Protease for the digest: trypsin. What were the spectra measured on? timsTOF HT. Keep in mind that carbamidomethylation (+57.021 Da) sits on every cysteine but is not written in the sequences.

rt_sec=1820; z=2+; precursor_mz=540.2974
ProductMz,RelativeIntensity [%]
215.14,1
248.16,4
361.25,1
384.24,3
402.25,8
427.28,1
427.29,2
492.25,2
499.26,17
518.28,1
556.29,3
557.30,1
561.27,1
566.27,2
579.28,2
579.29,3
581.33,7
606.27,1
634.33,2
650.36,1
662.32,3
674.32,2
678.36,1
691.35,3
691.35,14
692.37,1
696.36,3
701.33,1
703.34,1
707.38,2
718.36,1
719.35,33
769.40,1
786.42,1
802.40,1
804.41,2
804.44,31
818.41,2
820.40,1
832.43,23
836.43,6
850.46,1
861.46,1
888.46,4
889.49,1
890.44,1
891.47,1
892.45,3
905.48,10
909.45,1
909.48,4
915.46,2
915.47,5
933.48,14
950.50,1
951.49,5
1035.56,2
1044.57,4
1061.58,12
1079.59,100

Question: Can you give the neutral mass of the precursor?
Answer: Neutral mass = 2 × (m/z − 1.00728) = 1078.580 Da.

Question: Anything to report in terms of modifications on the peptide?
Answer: No, none to report.

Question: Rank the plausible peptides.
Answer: GLGRDGYLTK - 99%

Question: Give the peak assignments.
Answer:
y2 248.16
y3 361.25
b4 384.24
b5 499.26
b6 556.29
y5 581.33
y6-18 678.36
a7 691.35
y6 696.36
b7-18 701.33
b7 719.35
a8 804.44
b8 832.43
y8-18 891.47
y8-17 892.45
a9 905.48
y8 909.48
b9-18 915.47
b9 933.48
p 1079.59

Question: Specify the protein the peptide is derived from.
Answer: T9SS C-terminal target domain-containing protein (D1631_04930, A0A3M7TCW8), residues 72 to 81; the same sequence is also encoded elsewhere (other genes: 1).

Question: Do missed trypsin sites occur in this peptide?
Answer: 1 altogether: after R4.